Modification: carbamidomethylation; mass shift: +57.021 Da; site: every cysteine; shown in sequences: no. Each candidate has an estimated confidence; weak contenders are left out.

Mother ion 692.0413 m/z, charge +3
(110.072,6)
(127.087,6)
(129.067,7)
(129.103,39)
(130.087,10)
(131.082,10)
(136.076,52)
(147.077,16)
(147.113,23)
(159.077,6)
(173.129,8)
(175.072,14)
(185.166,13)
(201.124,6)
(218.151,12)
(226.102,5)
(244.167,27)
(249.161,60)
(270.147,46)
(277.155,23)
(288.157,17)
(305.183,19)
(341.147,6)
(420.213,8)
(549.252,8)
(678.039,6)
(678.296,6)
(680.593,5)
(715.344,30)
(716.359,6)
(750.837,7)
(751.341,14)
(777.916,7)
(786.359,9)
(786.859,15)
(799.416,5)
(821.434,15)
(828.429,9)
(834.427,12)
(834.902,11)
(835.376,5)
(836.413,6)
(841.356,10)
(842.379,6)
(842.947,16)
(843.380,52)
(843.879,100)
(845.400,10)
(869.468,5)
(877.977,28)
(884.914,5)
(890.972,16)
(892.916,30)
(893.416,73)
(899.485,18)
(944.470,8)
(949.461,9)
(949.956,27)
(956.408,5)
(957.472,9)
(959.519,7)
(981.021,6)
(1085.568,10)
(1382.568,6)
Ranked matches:
1) LYLSK(carb)NNLKELPENMPK [0.85]
Mods: carbamylation on K5
Elemental formula: C92H152N24O28S
Calculated monoisotopic mass: 2073.0929 Da
Precursor mass error: +4.4 ppm
Matched intensity: 34%
Cleavages seen: 10 of 16
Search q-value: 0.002
Residues whose order the peaks leave open: K5-L8, P12-M15
Peak labels: y1-H2O at 129.103, y1-NH3 at 130.087, immonium Y at 136.076, y1 at 147.113, y2 at 244.167, a2 at 249.161, b2 at 277.155, PEN internal at 341.147, y6 at 715.344, y13^2 at 799.416, y7 at 828.429, y14-NH3^2 at 834.427, y14^2 at 842.947, y15-NH3^2 at 890.972, y15^2 at 899.485, y8 at 957.472, y16^2 at 981.021, y9 at 1085.568

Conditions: The study covers Anolis carolinensis and Pogona vitticeps. The sample: material: back skin. The peptides result from digestion with trypsin. Fragmentation by HCD; spectra measured on Orbitrap Exploris 480.